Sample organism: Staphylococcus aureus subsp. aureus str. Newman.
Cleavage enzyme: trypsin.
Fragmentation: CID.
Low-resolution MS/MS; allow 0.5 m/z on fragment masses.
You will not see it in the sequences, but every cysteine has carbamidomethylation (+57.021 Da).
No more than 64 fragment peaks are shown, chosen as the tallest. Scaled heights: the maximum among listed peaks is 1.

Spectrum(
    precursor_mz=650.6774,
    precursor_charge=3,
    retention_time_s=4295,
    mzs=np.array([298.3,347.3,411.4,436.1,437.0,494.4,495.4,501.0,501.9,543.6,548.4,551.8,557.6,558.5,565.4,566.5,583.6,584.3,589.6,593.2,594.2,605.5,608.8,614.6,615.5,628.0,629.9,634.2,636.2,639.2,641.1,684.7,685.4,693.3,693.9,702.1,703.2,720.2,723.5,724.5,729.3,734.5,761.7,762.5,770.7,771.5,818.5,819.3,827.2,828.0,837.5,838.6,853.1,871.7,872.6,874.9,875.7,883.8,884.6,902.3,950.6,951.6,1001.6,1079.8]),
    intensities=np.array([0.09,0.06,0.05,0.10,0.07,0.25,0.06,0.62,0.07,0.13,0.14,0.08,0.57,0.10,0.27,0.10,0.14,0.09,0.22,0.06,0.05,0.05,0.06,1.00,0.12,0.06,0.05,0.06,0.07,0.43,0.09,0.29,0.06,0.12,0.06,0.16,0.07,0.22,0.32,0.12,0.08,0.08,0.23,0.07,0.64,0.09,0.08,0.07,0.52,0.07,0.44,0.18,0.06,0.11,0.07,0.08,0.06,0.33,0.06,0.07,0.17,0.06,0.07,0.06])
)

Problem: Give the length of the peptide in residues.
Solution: 18 residues long.

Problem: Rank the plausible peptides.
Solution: ALILHADHELNASAFTAR
Probability: 99%

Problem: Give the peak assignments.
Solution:
| m/z | ion |
|---|---|
| 347.3 | y3 |
| 494.4 | y4 |
| 565.4 | y5 |
| 723.5 | y7 |
| 837.5 | y8 |
| 950.6 | y9 |
| 1079.8 | y10 |
| 702.1 | y13++ |
| 770.7 | y14++ |
| 827.2 | y15++ |
| 883.8 | y16++ |
| 589.6 | y16+++ |
| 298.3 | b3 |
| 411.4 | b4 |
| 548.4 | b5 |
| 734.5 | b7 |
| 871.7 | b8 |
| 501.0 | b9++ |
| 557.6 | b10++ |
| 614.6 | b11++ |
| 729.3 | b14++ |
| 853.1 | b16++ |
| 641.1 | b12-H2O++ |
| 720.2 | b14-H2O++ |
| 495.4 | y4 M+1 |
| 566.5 | y5 M+1 |
| 724.5 | y7 M+1 |
| 838.6 | y8 M+1 |
| 872.6 | b8 M+1 |
| 951.6 | y9 M+1 |

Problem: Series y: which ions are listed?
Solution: y3, y4, y5, y7, y8, y9, y10, y13, y14, y15 and y16.

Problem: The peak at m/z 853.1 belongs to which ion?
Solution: Ion: b16++. m/z: 853.1. Corresponds to the first 16 residues (ALILHADHELNASAFT), charge 2+.

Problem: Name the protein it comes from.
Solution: Citrate synthase (citZ, A0A0H3K8Z0), residues 177 to 194.

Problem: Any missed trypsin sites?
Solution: There are none.